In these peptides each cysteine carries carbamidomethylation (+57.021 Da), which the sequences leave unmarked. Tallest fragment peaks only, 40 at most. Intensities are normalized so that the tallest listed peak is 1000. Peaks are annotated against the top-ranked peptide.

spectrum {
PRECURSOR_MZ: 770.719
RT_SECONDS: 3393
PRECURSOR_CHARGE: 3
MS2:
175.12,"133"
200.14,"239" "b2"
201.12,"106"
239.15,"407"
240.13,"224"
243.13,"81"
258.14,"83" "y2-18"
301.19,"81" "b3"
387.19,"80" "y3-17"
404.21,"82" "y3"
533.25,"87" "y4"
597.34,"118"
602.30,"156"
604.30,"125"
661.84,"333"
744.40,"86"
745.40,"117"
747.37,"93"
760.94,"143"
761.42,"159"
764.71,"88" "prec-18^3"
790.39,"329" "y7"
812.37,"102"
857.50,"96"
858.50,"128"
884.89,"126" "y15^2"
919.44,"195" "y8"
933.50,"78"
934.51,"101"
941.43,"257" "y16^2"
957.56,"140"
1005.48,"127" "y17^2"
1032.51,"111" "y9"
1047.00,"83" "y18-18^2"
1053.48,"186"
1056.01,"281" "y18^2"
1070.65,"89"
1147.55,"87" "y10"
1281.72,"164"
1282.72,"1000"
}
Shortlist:
* AKTKLEQQVDDLEGSLEQEK and a sodium ion in place of a proton (+21.982 Da), position not fixed by the fragments (90%)

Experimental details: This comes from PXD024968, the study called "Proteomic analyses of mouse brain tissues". The material is from Mus musculus. Enzymatic digestion was performed using trypsin. Acquisition details: instrument Q Exactive HF, fragmentation HCD.